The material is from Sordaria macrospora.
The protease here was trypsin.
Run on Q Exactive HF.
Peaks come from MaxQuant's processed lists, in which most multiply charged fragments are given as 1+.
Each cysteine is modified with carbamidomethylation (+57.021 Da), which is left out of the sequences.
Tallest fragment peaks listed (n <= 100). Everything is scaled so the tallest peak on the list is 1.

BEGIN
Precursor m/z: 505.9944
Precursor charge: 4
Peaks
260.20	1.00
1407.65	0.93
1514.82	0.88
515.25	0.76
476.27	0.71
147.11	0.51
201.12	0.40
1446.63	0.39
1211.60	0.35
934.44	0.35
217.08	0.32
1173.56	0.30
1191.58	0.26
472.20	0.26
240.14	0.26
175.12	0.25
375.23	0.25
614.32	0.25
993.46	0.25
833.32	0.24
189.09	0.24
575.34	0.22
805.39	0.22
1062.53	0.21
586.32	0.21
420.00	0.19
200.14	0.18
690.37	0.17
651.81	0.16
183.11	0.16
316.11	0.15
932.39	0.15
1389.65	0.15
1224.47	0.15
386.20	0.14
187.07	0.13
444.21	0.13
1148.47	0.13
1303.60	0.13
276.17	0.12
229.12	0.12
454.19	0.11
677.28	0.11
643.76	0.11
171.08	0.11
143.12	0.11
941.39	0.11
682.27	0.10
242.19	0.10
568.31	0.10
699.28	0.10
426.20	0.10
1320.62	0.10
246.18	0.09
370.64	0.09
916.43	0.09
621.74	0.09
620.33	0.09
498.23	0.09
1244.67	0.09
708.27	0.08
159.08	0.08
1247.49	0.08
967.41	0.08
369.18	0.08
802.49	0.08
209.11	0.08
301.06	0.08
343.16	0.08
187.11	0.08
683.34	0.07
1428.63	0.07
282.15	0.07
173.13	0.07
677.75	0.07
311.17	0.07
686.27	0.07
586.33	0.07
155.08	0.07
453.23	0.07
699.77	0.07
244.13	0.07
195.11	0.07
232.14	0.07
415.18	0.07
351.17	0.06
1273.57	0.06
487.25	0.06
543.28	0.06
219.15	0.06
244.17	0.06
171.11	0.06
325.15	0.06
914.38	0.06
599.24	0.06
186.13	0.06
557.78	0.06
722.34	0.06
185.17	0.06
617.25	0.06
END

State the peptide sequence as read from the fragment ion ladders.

The precursor at m/z 505.9944, charge 4+, has a neutral mass of 2019.948 Da.

y series, C-terminal end first, starting from the mass of water plus a proton (19.018):
y1 147.11: +128.09 = K
y2 260.20: +113.09 = L/I
y3 375.23: +115.03 = D
y4 476.27: +101.04 = T
y5 575.34: +99.07 = V
y6 690.37: +115.03 = D
y7 805.39: +115.02 = D
y8 934.44: +129.05 = E
y9 1062.53: +128.09 = K
y10 1191.58: +129.05 = E
y11 1320.62: +129.04 = E
y12 1407.65: +87.03 = S
The whole peptide (MH+) lies 613.31 above the last y ion, matching unidentified residues

b fragments, read from the N-terminus, starting with one proton (1.007):
b2 200.14: +199.13 = possibly A + K
b? 386.20: +186.06 = possibly W, or A + D, or E + G
b? 515.25: +129.05 = E
b? 614.32: +99.07 = V
b? 1446.63: +832.31 = unidentified residues

What the steps support is [199.13 Da][186.06 Da]EVSEEKEDDVTDLK; they leave the rest open. Leu and Ile weigh the same, so both are written L.

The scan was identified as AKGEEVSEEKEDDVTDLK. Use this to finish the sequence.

Gap 199.13 -> AK (199.132)
Gap 186.06 -> GE (186.064)
Calculated mass 2019.948 Da; observed 2019.948 Da.

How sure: secure
Peak identities:
y1: 147.11
y2: 260.20
y3: 375.23
y4: 476.27
y5: 575.34
y6: 690.37
y7: 805.39
y8: 934.44
y9: 1062.53
y10: 1191.58
y11: 1320.62
y12: 1407.65
b2: 200.14
b4: 386.20
b5: 515.25
b6: 614.32
b13: 1446.63
y2-H2O: 242.19
y8-H2O: 916.43
y10-H2O: 1173.56
y11-NH3: 1303.60
y11-H2O++: 651.81
y12-H2O: 1389.65
b2-NH3: 183.11
b3-NH3: 240.14
b4-NH3: 369.18
b5-NH3: 498.23
b7-H2O: 683.34
a5: 487.25
a6: 586.32
internal GE-CO: 159.08
internal VT-CO: 173.13
internal KG: 186.13
internal GE: 187.07
internal VS: 187.11
internal SE-CO: 189.09
internal VT: 201.12
internal SE: 217.08
internal EV: 229.12
internal GEE: 316.11
internal GEEV: 415.18
internal KGEE: 444.21